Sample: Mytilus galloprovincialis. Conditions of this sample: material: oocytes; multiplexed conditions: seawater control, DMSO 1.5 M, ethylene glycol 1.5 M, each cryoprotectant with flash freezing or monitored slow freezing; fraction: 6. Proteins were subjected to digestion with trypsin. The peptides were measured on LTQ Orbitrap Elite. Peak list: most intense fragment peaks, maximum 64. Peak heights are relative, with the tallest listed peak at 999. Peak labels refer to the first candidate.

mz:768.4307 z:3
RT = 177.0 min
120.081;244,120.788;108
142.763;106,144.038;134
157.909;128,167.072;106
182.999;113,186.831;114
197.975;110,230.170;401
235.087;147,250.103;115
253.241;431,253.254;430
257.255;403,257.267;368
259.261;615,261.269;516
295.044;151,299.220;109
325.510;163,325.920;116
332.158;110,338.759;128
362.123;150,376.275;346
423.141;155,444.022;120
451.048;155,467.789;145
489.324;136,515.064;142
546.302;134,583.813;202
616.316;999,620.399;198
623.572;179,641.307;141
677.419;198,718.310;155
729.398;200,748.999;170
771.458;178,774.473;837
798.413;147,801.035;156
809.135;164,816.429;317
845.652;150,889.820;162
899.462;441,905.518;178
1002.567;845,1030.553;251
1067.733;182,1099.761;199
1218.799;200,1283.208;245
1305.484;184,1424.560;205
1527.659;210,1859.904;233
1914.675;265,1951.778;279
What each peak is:
ion	m/z
y1 +K(+229.16)	376.275
y3 +ML	620.399
y4 +G	677.419
y5 +P	774.473
y6 +M	905.518
y7 +P	1002.567
b4	616.316
b5 +I	729.398
b6 +S	816.429
b8 +TL	1030.553
b6-H2O	798.413
b7-H2O	899.462
tag ion	230.170
ID: (+229.16)-AEADISTLISAPMPGMLK(+229.16) 0.99
Mods: a TMT 6/10/11-plex tag on the N-terminus and a TMT 6/10/11-plex tag on K18 | Molecular formula: C96[13C]8H177N21[15N]2O30S2 | Share of listed intensity explained: 35% | Cleavages seen: 10 of 17 | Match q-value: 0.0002 | Residues whose order the peaks leave open: A1-D4, T7-L8, I9-A11, M16-L17